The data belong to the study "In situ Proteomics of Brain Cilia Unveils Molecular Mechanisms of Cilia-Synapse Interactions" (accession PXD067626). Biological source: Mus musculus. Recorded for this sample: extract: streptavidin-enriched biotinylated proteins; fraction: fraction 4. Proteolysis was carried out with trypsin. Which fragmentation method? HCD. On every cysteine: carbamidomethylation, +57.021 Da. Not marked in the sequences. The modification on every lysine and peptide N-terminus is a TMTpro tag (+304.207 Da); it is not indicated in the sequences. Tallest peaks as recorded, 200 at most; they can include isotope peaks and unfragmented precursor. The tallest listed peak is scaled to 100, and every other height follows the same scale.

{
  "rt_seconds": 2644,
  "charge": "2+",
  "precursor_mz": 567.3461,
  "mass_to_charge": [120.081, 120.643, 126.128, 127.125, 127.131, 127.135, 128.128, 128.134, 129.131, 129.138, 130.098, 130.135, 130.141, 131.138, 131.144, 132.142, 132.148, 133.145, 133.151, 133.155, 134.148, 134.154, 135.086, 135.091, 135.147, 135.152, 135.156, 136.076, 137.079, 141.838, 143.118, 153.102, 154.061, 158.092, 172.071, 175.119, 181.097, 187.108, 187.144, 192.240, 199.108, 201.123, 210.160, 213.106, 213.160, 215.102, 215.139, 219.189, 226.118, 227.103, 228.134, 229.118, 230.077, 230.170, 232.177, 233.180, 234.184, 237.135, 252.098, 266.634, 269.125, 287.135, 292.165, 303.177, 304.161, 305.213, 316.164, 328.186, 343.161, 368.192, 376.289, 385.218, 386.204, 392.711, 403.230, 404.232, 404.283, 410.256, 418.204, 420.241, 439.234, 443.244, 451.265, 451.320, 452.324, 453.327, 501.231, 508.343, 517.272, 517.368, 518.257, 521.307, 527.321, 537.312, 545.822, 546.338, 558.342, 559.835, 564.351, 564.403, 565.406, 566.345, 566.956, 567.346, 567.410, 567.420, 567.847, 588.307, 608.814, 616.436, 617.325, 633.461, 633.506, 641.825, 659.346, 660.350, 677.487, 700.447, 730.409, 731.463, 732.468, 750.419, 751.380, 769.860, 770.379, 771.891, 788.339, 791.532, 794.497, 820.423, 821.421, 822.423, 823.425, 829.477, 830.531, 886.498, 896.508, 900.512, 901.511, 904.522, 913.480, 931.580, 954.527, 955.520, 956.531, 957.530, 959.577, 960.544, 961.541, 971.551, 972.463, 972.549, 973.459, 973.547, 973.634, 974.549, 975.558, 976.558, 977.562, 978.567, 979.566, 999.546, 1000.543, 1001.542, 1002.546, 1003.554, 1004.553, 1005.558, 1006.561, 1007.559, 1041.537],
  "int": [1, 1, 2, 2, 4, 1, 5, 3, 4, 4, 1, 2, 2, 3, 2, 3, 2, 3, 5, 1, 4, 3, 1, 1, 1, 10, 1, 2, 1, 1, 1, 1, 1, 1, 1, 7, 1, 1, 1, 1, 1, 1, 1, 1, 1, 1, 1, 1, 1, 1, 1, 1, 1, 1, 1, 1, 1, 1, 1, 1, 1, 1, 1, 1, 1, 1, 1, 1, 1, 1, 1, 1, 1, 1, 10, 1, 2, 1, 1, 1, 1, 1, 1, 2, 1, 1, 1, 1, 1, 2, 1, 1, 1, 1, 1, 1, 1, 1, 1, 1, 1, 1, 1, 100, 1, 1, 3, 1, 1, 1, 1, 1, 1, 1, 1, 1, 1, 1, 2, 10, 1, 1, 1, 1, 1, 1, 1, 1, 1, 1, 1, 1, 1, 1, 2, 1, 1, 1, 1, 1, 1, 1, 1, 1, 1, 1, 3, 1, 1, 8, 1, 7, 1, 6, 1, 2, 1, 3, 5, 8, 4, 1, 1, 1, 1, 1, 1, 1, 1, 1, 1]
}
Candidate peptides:
1) VLVDVER	0.99
Formula: C44[13C]7H89N11[15N]2O15; Calculated mass: 1132.6777 Da; Protein match: U1 small nuclear ribonucleoprotein 70 kDa (Snrnp70, Q62376); Location: 174-180; Organism: Mus musculus
What each peak is:
175.119 y1
304.161 y2
403.230 y3
518.257 y4
617.325 y5
730.409 y6
404.283 b1
517.368 b2
616.436 b3
731.463 b4
830.531 b5
959.577 b6
158.092 y1-NH3
287.135 y2-NH3
385.218 y3-H2O
386.204 y3-NH3
501.231 y4-NH3
376.289 a1
931.580 a6
558.342 p-H2O++
567.346 p++
187.108 int(VD-CO)
201.123 int(VE-CO)
213.160 int(LV)
215.102 int(VD)
229.118 int(VE)
328.186 int(LVD)
305.213 tag ion
126.128 reporter
127.125 reporter
127.131 reporter
127.135 reporter
128.128 reporter
128.134 reporter
129.131 reporter
129.138 reporter
130.135 reporter
130.141 reporter
131.138 reporter
131.144 reporter
132.142 reporter
132.148 reporter
133.145 reporter
133.151 reporter
133.155 reporter
134.148 reporter
134.154 reporter
135.147 reporter
135.152 reporter
135.156 reporter
404.232 y3 M+1
567.847 p++ M+1
732.468 b4 M+1